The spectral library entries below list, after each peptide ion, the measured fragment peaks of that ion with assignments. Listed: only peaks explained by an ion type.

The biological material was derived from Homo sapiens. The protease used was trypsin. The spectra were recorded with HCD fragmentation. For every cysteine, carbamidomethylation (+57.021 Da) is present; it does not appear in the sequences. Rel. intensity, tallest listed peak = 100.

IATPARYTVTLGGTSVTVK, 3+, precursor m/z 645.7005
129.103|53% y1-18
130.086|30% y1-17
136.076|100% Y immonium
147.113|57% y1
157.134|39% a2
185.129|44% b2
215.140|13% y4-17^2
286.178|8% b3
347.228|7% y3
691.396|14% y7
748.421|78% y8
825.469|33% y16^2
861.502|17% y9
875.995|36% y17^2
902.501|8% y18-18^2
911.512|12% y18^2
962.533|15% y10
973.539|6% b9
1056.583|8% b10-18
ID confidence: near certain, 99%

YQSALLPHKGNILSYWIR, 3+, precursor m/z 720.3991
101.071|9% Q immonium
110.072|11% H immonium
136.076|100% Y immonium
175.119|9% y1
185.128|9% internal AL
199.181|6% internal LL-28
227.176|7% internal LL
235.120|12% internal PH
272.160|17% internal SAL
275.103|13% b2-17
292.130|34% b2
363.214|9% internal PHK
379.160|6% b3
385.245|9% internal SALL
625.358|6% y10^2
625.859|6% y10^2 isotope
693.887|8% y11^2
694.391|10% y11^2 isotope
724.381|13% y5
733.904|5% y12-17^2
742.412|49% y12^2
742.914|52% y12^2 isotope
798.957|9% y13^2
799.456|10% y13^2 isotope
837.462|11% y6
855.505|7% y14^2
891.015|7% y15^2
891.518|12% y15^2 isotope
934.536|44% y16^2
935.032|65% y16^2 isotope
990.049|6% y17-17^2
990.553|8% y17-17^2 isotope
1121.613|21% y9
1249.710|11% y10
1483.826|13% y12
1484.821|14% y12 isotope
ID confidence: near certain, 99%

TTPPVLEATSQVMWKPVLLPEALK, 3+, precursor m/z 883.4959
101.071|9% Q immonium
104.053|14% M immonium
129.102|82% y1-18
130.086|22% y1-17
147.113|19% y1
159.091|43% W immonium
169.133|11% internal PV-28
175.106|11% a2
185.164|11% internal VL-28
197.128|11% internal PV
203.102|12% b2
213.159|5% internal VL
227.102|8% internal PE
260.197|9% y2
282.143|4% b3-18
294.181|12% internal PPV
310.212|8% internal PVL
315.181|15% internal WK
318.126|5% internal MW
331.232|5% y3
407.264|9% internal PPVL
490.308|6% y9^2
536.310|9% internal PPVLE
554.358|5% y10^2
557.330|32% y5
607.342|7% internal PPVLEA
670.413|5% y6
783.509|7% y7
783.781|7% y21^3
816.130|100% y22^3
956.048|7% y17^2
979.618|99% y9
1020.567|13% y18^2
1077.109|9% y19^2
1107.718|9% y10
1175.167|13% y21^2
1223.692|12% y22^2
1293.796|8% y11
ID confidence: near certain, 99%

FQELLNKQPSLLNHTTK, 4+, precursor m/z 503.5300
101.071|8% Q immonium
102.055|7% E immonium
110.071|8% H immonium
120.081|100% F immonium
129.102|21% y1-18
130.086|7% y1-17
147.112|7% y1
157.097|4% internal PS-28
167.081|2% internal PS-18
173.128|3% internal SL-28
183.112|2% internal SL-18
185.092|5% internal PS
201.123|13% internal SL
226.118|6% internal QP
228.133|2% internal LN
243.143|4% internal NK
248.161|3% y2
259.108|5% b2-17
276.133|11% b2
331.197|8% y3-18
349.207|4% y3
371.200|4% internal NKQ
405.173|4% b3
484.287|3% internal LNKQ
486.271|6% y4
505.783|10% y9^2
518.263|4% b4
560.812|3% y10-18^2
561.305|5% y10-17^2
600.307|9% y5
713.391|9% y6
826.476|5% y7
913.508|6% y8
1010.559|11% y9
ID confidence: near certain, 99%